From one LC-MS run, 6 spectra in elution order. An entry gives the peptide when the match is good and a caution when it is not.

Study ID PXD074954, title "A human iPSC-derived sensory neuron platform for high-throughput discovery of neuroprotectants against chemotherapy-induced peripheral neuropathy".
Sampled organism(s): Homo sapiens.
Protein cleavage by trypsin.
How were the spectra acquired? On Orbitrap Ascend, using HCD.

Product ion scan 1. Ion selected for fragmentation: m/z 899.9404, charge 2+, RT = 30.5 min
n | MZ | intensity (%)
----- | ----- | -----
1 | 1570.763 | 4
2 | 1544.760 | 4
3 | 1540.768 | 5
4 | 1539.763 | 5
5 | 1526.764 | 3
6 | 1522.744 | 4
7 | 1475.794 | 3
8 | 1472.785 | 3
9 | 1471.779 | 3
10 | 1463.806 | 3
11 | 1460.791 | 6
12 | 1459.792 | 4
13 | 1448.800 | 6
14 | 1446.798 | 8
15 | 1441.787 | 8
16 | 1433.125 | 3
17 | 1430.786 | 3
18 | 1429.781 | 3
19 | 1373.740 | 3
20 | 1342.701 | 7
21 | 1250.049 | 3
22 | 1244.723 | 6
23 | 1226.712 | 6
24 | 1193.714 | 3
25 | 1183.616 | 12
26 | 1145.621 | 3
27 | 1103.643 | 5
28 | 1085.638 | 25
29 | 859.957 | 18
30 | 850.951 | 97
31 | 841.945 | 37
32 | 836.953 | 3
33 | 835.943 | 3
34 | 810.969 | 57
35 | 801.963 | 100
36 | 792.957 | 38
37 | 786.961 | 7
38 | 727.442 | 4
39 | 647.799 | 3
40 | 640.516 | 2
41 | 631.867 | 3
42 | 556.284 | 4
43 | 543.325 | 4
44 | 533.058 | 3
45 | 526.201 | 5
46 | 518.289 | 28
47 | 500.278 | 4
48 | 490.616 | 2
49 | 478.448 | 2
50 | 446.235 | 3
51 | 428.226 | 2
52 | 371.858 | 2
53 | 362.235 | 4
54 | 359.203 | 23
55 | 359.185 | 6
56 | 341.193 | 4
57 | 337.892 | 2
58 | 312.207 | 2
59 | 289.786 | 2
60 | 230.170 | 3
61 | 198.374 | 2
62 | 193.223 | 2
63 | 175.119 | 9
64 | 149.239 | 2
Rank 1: (+304.21)-GSS(+79.97)PK(+304.21)QS(+79.97)PSR
Certainty: strong
Competing matches: (+304.21)-GS(+79.97)SPK(+304.21)QS(+79.97)PSR - very weak
Localization is not certain.
Error: -0.6 ppm | Cleavages seen: 6 of 9 | Precursor neutral mass: 1797.866 Da
Peaks accounted for (best match):
m/z 175.119: y1
m/z 359.203: y3
m/z 526.201: y4
m/z 1183.616: y7
m/z 362.235: b1
m/z 1145.621: b5
m/z 341.193: y3-18
m/z 428.226: y4-98
m/z 556.284: y5-98
m/z 1085.638: y7-98
m/z 543.325: y7-98^2+
m/z 518.289: b3-98
m/z 1342.701: b7-98
m/z 850.951: prec-98^2+

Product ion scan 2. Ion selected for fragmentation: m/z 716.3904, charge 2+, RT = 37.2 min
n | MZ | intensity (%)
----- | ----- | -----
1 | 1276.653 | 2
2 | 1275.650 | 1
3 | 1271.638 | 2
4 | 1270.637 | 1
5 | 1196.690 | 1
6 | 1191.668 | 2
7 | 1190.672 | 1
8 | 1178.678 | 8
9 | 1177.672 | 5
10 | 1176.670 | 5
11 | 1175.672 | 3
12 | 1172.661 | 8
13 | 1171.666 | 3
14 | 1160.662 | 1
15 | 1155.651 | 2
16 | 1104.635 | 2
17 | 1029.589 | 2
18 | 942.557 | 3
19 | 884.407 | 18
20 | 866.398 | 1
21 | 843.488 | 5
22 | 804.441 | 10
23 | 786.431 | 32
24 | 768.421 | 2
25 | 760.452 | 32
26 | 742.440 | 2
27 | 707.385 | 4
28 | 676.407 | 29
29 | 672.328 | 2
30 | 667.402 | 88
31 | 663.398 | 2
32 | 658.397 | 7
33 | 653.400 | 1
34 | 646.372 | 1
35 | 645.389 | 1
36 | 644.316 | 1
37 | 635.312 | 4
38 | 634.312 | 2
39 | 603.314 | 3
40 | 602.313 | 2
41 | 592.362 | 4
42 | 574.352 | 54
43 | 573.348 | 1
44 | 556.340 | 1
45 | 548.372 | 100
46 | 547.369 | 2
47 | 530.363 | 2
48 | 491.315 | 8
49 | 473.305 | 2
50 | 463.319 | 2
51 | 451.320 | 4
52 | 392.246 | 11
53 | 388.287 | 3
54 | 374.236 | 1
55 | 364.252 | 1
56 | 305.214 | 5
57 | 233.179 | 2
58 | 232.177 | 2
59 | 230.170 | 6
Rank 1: (+304.21)-SVT(+79.97)PDPK(+304.21)
Certainty: very strong
Competing matches: none found
Error: -0.3 ppm | Cleavages seen: 6 of 6 | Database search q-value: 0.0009 | Precursor neutral mass: 1430.766 Da
Peaks accounted for:
m/z 451.320: y1
m/z 548.372: y2
m/z 663.398: y3
m/z 760.452: y4
m/z 392.246: b1
m/z 491.315: b2
m/z 672.328: b3
m/z 884.407: b5
m/z 530.363: y2-18
m/z 645.389: y3-18
m/z 646.372: y3-17
m/z 742.440: y4-18
m/z 843.488: y5-98
m/z 942.557: y6-98
m/z 473.305: b2-18
m/z 574.352: b3-98
m/z 786.431: b5-98
m/z 866.398: b5-18
m/z 364.252: a1
m/z 463.319: a2
m/z 667.402: prec-98^2+
m/z 707.385: prec-18^2+
m/z 305.214: cleaved tag

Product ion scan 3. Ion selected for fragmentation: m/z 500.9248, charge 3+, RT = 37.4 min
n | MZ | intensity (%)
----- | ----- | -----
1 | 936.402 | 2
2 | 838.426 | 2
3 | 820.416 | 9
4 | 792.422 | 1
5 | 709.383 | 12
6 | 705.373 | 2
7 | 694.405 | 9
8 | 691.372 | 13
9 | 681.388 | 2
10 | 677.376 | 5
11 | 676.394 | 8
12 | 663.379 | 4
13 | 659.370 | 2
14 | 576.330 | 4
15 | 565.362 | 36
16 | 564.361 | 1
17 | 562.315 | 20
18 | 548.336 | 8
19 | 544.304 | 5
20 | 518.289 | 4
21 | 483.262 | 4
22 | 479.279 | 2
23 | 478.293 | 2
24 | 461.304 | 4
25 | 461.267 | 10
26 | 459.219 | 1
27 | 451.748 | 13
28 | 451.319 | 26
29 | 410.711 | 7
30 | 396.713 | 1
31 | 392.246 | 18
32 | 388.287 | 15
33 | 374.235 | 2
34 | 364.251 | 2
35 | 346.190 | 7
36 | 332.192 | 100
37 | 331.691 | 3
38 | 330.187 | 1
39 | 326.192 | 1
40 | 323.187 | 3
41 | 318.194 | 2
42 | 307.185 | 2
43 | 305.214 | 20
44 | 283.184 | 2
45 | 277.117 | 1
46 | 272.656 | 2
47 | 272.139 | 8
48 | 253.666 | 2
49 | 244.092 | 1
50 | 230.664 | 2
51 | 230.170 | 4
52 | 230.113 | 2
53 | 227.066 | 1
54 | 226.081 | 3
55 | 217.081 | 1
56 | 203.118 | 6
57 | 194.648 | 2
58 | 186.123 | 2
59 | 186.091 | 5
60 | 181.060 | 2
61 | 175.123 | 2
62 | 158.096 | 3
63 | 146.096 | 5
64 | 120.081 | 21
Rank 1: (+304.21)-SST(+79.97)FENK(+304.21)
Certainty: moderate
Competing matches: (+304.21)-SS(+79.97)TFENK(+304.21) - very weak
Localization is not certain.
Precursor neutral mass: 1499.753 Da
Peaks accounted for (best match):
m/z 451.319: y1
m/z 565.362: y2
m/z 283.184: y2^2+
m/z 694.405: y3
m/z 392.246: b1
m/z 479.279: b2
m/z 936.402: b5
m/z 548.336: y2-17
m/z 676.394: y3-18
m/z 677.376: y3-17
m/z 461.267: b2-18
m/z 562.315: b3-98
m/z 709.383: b4-98
m/z 838.426: b5-98
m/z 364.251: a1
m/z 120.081: immonium F
m/z 305.214: cleaved tag

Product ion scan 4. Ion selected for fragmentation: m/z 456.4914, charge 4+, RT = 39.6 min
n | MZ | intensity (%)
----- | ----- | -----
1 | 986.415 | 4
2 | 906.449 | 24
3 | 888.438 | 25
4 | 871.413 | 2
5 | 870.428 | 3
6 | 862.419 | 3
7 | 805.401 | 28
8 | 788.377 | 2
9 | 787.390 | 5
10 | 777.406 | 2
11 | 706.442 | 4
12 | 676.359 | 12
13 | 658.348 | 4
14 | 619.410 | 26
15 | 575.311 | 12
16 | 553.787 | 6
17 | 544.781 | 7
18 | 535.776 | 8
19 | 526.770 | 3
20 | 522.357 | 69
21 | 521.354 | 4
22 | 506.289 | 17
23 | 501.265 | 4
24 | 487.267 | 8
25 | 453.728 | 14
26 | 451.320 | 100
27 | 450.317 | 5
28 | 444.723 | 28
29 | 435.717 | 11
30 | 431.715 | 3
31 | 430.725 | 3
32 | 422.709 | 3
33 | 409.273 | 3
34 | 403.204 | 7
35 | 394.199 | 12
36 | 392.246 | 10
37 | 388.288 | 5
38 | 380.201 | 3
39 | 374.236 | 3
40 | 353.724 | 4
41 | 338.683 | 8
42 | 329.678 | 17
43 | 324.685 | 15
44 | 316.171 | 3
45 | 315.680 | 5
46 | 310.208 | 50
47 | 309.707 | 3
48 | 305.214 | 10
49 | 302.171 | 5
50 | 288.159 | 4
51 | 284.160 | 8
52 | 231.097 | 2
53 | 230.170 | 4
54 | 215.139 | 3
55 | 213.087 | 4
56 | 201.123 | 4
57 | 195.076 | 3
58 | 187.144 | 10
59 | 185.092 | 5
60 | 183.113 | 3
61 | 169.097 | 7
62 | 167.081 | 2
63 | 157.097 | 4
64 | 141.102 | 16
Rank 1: (+304.21)-SNS(+79.97)TETLSPAK(+304.21)
Certainty: strong
Competing matches: none found
Error: -0.3 ppm | Cleavages seen: 6 of 10 | Precursor neutral mass: 1821.936 Da
Peaks accounted for:
m/z 451.320: y1
m/z 522.357: y2
m/z 619.410: y3
m/z 310.208: y3^2+
m/z 706.442: y4
m/z 353.724: y4^2+
m/z 392.246: b1
m/z 506.289: b2
m/z 575.311: b3-98
m/z 676.359: b4-98
m/z 805.401: b5-98
m/z 906.449: b6-98
m/z 986.415: b6-18
m/z 141.102: int PA-28
m/z 157.097: int SP-28
m/z 167.081: int SP-18
m/z 169.097: int PA
m/z 183.113: int LS-18
m/z 185.092: int SP
m/z 187.144: int TL-28
m/z 201.123: int LS
m/z 213.087: int TE-18
m/z 215.139: int TL
m/z 231.097: int TE
m/z 284.160: int TLS-18
m/z 302.171: int TLS
m/z 305.214: cleaved tag

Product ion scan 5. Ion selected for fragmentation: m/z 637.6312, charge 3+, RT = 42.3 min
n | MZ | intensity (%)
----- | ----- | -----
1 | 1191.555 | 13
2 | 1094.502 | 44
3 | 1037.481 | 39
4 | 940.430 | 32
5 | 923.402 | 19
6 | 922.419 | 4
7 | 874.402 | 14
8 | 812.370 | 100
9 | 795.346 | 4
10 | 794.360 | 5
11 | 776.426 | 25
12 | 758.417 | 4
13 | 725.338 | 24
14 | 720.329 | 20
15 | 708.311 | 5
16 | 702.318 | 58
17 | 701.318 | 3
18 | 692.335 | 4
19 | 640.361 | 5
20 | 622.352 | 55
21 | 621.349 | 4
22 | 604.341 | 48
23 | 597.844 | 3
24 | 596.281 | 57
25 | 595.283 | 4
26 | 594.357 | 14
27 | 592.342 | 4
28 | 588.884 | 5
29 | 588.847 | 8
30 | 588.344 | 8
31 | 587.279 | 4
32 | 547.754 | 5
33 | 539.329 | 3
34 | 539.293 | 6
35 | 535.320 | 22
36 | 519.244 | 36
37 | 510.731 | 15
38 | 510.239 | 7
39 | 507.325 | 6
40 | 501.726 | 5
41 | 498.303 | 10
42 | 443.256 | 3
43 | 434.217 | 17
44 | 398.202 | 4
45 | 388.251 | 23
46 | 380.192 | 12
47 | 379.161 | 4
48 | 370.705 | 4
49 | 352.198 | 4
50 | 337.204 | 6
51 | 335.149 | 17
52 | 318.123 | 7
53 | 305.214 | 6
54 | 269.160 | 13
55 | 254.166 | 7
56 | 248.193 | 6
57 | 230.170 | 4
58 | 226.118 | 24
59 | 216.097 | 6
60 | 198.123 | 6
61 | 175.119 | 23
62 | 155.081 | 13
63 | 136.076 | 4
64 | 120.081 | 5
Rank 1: (+304.21)-T(+79.97)FSPGPQSQYVC(+57.02)R
Certainty: strong
Competing matches: none found
Error: -0.0 ppm | Cleavages seen: 9 of 12 | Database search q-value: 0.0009 | Precursor neutral mass: 1909.872 Da
Peaks accounted for:
m/z 175.119: y1
m/z 335.149: y2
m/z 434.217: y3
m/z 725.338: y5
m/z 812.370: y6
m/z 940.430: y7
m/z 1037.481: y8
m/z 519.244: y8^2+
m/z 1094.502: y9
m/z 547.754: y9^2+
m/z 1191.555: y10
m/z 596.281: y10^2+
m/z 720.329: b3
m/z 874.402: b5
m/z 318.123: y2-17
m/z 708.311: y5-17
m/z 794.360: y6-18
m/z 795.346: y6-17
m/z 922.419: y7-18
m/z 923.402: y7-17
m/z 510.239: y8-18^2+
m/z 510.731: y8-17^2+
m/z 587.279: y10-18^2+
m/z 535.320: b2-98
m/z 622.352: b3-98
m/z 702.318: b3-18
m/z 776.426: b5-98
m/z 692.335: a3
m/z 155.081: int PG
m/z 198.123: int PQ-28
m/z 216.097: int QS
m/z 226.118: int PQ
m/z 379.161: int SQY
m/z 380.192: int PGPQ
m/z 595.283: int PGPQSQ
m/z 120.081: immonium F
m/z 136.076: immonium Y
m/z 305.214: cleaved tag

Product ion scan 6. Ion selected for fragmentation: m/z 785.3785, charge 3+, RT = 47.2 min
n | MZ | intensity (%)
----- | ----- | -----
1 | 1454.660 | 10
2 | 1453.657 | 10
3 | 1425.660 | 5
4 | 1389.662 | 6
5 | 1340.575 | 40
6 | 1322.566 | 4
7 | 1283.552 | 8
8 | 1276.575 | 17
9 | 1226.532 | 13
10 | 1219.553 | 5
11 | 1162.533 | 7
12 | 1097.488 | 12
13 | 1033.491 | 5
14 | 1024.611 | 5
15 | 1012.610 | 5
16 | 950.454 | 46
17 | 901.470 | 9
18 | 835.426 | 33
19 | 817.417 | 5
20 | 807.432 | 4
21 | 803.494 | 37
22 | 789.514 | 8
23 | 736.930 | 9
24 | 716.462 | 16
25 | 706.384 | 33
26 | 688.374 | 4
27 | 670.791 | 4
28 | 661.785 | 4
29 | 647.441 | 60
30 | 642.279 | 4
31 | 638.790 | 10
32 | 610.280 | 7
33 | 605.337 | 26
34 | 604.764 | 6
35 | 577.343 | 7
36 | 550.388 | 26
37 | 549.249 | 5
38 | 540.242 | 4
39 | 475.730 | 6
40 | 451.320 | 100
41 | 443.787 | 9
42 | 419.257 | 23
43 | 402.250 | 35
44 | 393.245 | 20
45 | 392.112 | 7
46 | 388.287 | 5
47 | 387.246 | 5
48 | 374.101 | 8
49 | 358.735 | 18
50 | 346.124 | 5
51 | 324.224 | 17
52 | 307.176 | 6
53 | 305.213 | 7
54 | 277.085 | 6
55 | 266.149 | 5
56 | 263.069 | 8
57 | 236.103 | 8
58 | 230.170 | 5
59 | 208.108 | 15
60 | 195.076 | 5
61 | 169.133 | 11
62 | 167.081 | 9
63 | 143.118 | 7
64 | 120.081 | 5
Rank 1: (+304.21)-NWTEDM(+15.99)EGGISS(+79.97)PVK(+304.21)
Certainty: very strong
Competing matches: none found
Error: -0.9 ppm | Cleavages seen: 13 of 14 | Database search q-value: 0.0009 | Precursor neutral mass: 2353.114 Da
Peaks accounted for:
m/z 451.320: y1
m/z 550.388: y2
m/z 647.441: y3
m/z 324.224: y3^2+
m/z 901.470: y5
m/z 419.257: b1
m/z 605.337: b2
m/z 706.384: b3
m/z 835.426: b4
m/z 950.454: b5
m/z 1097.488: b6
m/z 1226.532: b7
m/z 1283.552: b8
m/z 1340.575: b9
m/z 1453.657: b10
m/z 716.462: y4-98
m/z 358.735: y4-98^2+
m/z 803.494: y5-98
m/z 402.250: y5-98^2+
m/z 688.374: b3-18
m/z 817.417: b4-18
m/z 1033.491: b6-64
m/z 1162.533: b7-64
m/z 1219.553: b8-64
m/z 1276.575: b9-64
m/z 1322.566: b9-18
m/z 1389.662: b10-64
m/z 577.343: a2
m/z 807.432: a4
m/z 1425.660: a10
m/z 263.069: int DM(+15.99)
m/z 277.085: int M(+15.99)E
m/z 346.124: int TED
m/z 374.101: int EDM(+15.99)-18
m/z 392.112: int EDM(+15.99)
m/z 305.213: cleaved tag
m/z 1454.660: b10 M+1